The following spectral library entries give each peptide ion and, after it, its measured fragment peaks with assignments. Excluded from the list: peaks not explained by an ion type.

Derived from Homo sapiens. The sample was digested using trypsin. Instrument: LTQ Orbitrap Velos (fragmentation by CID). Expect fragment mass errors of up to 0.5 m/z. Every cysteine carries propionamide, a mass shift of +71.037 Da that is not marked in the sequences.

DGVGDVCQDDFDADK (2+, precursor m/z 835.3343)
426.00 7 b5-H2O
444.12 5 b5
448.08 6 y4
515.20 4 a6
525.16 6 b6-H2O
543.20 10 b6
564.27 6 y9++
595.24 8 y5
596.24 2 y5 iso1
613.88 3 y10++
689.32 2 a7
699.76 23 y12++
710.31 9 y6
717.30 5 b7
749.42 17 y13++
777.77 5 y14++
825.36 20 y7
935.44 5 y8-H2O
936.40 10 y8-NH3
937.35 2 y8-NH3 iso1
953.34 22 y8
954.40 4 y8 iso1
960.43 4 b9
1075.38 5 b10
1109.42 2 y9-H2O
1110.49 2 y9-H2O iso1
1127.43 100 y9
1128.52 25 y9 iso1
1204.40 2 b11-H2O
1222.48 4 b11
1226.49 22 y10
1227.50 6 y10 iso1
1337.56 6 b12
1338.49 2 b12 iso1
1341.53 9 y11
1342.62 3 y11 iso1
1390.55 2 b13-H2O
1398.51 25 y12
1399.53 10 y12 iso1
1408.47 4 b13
1523.51 5 b14
1524.55 2 b14 iso1
Match confidence: firm